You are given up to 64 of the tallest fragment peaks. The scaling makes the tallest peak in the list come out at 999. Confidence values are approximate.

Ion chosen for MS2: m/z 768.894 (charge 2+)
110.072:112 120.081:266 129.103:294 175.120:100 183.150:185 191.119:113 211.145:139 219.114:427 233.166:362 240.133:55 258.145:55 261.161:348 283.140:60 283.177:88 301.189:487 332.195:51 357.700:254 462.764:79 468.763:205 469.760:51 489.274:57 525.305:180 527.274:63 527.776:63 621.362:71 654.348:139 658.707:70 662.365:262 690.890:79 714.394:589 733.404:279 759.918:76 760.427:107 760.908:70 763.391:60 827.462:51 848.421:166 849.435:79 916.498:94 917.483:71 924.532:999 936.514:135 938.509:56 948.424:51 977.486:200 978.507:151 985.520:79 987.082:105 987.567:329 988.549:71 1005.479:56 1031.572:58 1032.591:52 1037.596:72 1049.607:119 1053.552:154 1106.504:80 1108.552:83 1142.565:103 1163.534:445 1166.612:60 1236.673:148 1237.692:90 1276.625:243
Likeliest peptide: FLLGEEDAPQVYR - confident
Modified residues: none; Chemical formula: C70H105N17O22; Theoretical neutral mass: 1535.7620 Da; From protein: Amylopullulanase (DEACI_0811, A0A8S0X6R7); Order taken from the database: F1-L2, P9-Y12
Peak labels:
m/z 120.081: imm(F)
m/z 175.120: y1
m/z 233.166: a2
m/z 261.161: b2
m/z 662.365: y5
m/z 733.404: y6
m/z 848.421: y7
m/z 1106.504: y9
m/z 1163.534: y10
m/z 1276.625: y11

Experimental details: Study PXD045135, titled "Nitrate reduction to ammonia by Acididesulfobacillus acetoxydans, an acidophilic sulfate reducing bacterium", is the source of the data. Taxonomy: Acididesulfobacillus acetoxydans. Experimental condition: strain: DSM 29876; material: cells; medium: anoxic basal medium with glycerol and yeast extract; time: mid-exponential phase; treatment: nitrate as electron acceptor (20 mM nitrate). The protease here was trypsin. Instrument: Orbitrap Exploris 480, HCD.